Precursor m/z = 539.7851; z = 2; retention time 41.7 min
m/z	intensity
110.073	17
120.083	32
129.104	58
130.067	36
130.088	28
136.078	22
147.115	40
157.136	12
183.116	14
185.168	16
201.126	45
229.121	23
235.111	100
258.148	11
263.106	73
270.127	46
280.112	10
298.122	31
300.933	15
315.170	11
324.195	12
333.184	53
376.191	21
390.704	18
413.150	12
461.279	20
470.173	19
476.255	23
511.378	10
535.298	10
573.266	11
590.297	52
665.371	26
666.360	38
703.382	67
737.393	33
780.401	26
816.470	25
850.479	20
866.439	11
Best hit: DFILNGSQGK - 0.99
Modified residues: none
Share of listed intensity explained: 47%
Cleavages seen: 5 of 9
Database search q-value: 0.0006
Organism: Carnobacterium maltaromaticum
Neutral mass: 1077.556 Da
Stretches of unproven order: D1-F2, G6-G9
Annotation: 147.115: y1 | 476.255: y5 | 590.297: y6 | 703.382: y7 | 816.470: y8 | 263.106: b2 | 376.191: b3 | 129.104: y1-H2O | 130.088: y1-NH3 | 315.170: y3-NH3 | 573.266: y6-NH3 | 235.111: a2 | 120.083: imm F

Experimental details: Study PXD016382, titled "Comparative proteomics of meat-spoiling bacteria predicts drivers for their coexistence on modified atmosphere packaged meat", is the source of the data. Recorded for this sample: material: bacterial cells; medium: meat simulation medium; time: exponential growth phase. The peptides result from digestion with trypsin. Instrument used: Q Exactive HF-X. Fragmentation used: HCD.